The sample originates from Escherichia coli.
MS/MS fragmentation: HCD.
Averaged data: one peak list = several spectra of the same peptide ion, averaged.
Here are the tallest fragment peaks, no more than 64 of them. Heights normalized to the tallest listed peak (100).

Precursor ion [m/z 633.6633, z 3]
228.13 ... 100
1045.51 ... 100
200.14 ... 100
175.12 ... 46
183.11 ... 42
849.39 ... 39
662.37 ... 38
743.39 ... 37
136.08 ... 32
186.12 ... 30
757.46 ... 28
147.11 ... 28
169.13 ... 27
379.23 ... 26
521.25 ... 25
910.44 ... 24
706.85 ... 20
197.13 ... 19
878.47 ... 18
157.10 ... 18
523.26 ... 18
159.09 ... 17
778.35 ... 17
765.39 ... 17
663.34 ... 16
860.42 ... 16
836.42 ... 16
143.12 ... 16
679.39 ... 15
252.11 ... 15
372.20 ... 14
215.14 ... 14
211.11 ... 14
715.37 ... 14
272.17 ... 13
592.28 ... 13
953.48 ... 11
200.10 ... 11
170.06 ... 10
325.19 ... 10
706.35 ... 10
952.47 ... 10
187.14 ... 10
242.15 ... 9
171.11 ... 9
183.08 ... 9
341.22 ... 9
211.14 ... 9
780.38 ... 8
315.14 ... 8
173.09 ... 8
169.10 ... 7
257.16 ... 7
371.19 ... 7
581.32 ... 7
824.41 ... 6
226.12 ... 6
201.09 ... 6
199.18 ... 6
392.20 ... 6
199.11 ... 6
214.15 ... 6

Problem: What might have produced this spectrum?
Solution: LNLEQAGKPVADAASMQR
Certainty: firm, 99%
Could also be: nothing close

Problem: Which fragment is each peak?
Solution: 143.12 = int VA-CO | 169.13 = int PV-CO | 171.11 = int VA | 175.12 = y(1) | 186.12 = int GK | 197.13 = int PV | 200.10 = int QA | 200.14 = a(2) | 211.11 = b(2)-NH3 | 228.13 = b(2) | 257.16 = int AGK | 341.22 = b(3) | 371.19 = int LEQ | 521.25 = y(4) | 523.26 = y(10)++ | 592.28 = y(5) | 706.35 = y(14)-H2O++ | 706.85 = y(14)-NH3++ | 715.37 = y(14)++ | 778.35 = y(7) | 836.42 = y(16)++ | 849.39 = y(8) | 1045.51 = y(10)

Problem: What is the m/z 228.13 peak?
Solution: The annotation at m/z 228.13 is b(2), which stands for the first 2 residues (LN), charge 1+.

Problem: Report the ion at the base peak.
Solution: The signal at m/z 228.13 corresponds to b(2), namely the first 2 residues (LN), charge 1+.